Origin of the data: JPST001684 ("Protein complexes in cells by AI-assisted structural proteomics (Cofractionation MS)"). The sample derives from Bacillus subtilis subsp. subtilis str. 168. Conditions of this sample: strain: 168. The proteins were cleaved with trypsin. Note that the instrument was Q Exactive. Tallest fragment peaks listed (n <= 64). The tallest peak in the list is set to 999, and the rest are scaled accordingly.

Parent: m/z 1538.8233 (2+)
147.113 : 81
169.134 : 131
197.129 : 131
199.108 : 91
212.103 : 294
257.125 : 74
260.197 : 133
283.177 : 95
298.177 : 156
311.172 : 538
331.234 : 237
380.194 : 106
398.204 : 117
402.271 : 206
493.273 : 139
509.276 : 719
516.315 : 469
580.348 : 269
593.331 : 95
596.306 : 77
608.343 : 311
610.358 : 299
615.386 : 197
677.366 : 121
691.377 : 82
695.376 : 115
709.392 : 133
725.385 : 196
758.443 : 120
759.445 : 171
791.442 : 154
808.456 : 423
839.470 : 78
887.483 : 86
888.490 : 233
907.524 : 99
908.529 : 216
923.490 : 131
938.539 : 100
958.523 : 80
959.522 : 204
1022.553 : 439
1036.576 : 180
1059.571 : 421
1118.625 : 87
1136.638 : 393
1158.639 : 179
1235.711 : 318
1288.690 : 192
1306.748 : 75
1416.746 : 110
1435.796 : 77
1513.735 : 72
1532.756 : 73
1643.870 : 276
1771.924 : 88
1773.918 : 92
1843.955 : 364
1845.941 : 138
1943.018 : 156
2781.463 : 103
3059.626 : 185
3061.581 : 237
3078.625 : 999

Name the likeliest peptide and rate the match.
VPTPNVSLVDLVAELNQEVTAEE[+14.0157]VNAALK (fairly confident, 85%); alternatively something unlisted (doubtful, 15%)

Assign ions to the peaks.
* 147.113 = y1
* 169.134 = a2
* 197.129 = b2
* 199.108 = PT internal
* 212.103 = PN internal
* 257.125 = NAA internal
* 260.197 = y2
* 298.177 = b3
* 311.172 = PNV internal
* 331.234 = y3
* 398.204 = PNVS internal
* 402.271 = y4
* 509.276 = b5
* 516.315 = y5
* 580.348 = a6
* 596.306 = PTPNVS internal
* 608.343 = b6
* 610.358 = PNVSLV internal
* 615.386 = y6
* 677.366 = b7-H2O
* 695.376 = b7
* 758.443 = y7
* 808.456 = b8
* 887.483 = y8
* 907.524 = b9
* 958.523 = y9
* 1022.553 = b10
* 1059.571 = y10
* 1158.639 = y11
* 1771.924 = y16

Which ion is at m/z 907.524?
Assignment for m/z 907.524: b9, i.e. the first 9 residues (VPTPNVSLV), charge 1+.

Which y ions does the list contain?
y1, y2, y3, y4, y5, y6, y7, y8, y9, y10, y11 and y16.

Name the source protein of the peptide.
Glyceraldehyde-3-phosphate dehydrogenase 1 (gapA, P09124), residues 234 to 262.